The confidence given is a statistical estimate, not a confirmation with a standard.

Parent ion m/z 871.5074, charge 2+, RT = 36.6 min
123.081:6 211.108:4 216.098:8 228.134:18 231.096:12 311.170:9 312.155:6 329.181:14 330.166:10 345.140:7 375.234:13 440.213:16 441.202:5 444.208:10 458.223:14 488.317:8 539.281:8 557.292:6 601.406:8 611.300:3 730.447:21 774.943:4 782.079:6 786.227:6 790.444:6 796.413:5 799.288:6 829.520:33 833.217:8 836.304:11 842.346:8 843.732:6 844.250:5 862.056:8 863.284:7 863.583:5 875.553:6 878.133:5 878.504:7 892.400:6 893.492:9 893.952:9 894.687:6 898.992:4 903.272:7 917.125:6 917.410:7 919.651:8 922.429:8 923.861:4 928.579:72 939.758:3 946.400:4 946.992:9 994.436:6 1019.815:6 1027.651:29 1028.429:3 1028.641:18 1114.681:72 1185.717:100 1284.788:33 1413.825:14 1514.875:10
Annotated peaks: y3 at 375.23; y4 at 488.32; y5 at 601.41; y6 at 730.45; y8 at 928.58; y9 at 1027.65; y10 at 1114.68; y11 at 1185.72; y12 at 1284.79; y13 at 1413.83; y14 at 1514.88; b2 at 228.13; b3 at 329.18; b4 at 458.22; b5 at 557.29; b2-17 at 211.11; b3-18 at 311.17; b3-17 at 312.16; b4-18 at 440.21; b5-18 at 539.28; b6-17 at 611.30; b8-18 at 796.41; NT internal at 216.10; TE internal at 231.10; TEV internal at 330.17; NTE internal at 345.14; NTEV internal at 444.21
Candidate peptides:
1. LNTEVASVVVQ(deam)LLSIR (confidence 99%)
PTMs: deamidation on Q11
Mass error: +1.0 ppm
Intensity explained: 66%
Bonds covered: 11 of 15
Taxon: Homo sapiens
Neutral mass: 1741.000 Da
Residues the ladder does not order: L1-N2, S14-R16

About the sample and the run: Sample origin: Homo sapiens. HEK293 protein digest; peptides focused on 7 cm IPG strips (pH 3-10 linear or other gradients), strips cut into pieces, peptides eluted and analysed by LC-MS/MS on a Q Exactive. The sample: run type: fraction series; strain: HEK293; material: cells; fraction: 14. Protein digestion was performed with trypsin. Fragmentation was done with HCD.